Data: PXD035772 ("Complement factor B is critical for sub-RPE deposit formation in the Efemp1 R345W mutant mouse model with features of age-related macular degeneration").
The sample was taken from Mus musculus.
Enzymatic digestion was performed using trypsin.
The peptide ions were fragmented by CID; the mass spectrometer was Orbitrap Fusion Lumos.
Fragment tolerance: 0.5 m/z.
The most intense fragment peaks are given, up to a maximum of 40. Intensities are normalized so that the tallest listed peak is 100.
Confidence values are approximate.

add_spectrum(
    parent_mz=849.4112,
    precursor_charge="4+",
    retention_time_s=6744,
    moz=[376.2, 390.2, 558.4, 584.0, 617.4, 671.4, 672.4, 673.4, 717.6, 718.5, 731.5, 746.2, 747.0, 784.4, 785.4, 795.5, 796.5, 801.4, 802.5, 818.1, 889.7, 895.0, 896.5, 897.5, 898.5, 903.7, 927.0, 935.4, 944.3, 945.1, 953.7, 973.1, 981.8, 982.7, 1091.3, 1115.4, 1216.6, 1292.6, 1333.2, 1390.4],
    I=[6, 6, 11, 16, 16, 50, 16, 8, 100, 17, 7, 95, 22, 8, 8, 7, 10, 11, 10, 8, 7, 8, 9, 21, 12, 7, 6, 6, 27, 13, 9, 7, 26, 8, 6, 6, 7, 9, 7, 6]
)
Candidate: [TMT6plex]-C[Carbamidomethyl]PALPNAC[Carbamidomethyl]TC[Carbamidomethyl]TQDSVGPP[Oxidation]GPP[Oxidation]GPAGGP[Oxidation]GAK[TMT6plex], outside chance, 25%; or [TMT6plex]-C[Carbamidomethyl]PALPNAC[Carbamidomethyl]TC[Carbamidomethyl]TQDSVGPP[Oxidation]GPPGP[Oxidation]AGGP[Oxidation]GAK[TMT6plex], outside chance, 5%
Precursor neutral mass: 3393.616 Da
Assigned peaks, assuming the first: 376.2 is y1; 390.2 is b1; 558.4 is b3; 584.0 is y11 2+; 617.4 is y4; 671.4 is b4; 672.4 is b4 iso1; 717.6 is y14 2+; 731.5 is y6; 746.2 is y15 2+; 784.4 is y7-H2O; 795.5 is y16 2+; 802.5 is y7; 896.5 is y18 2+; 981.8 is b16 2+; 1091.3 is y21 2+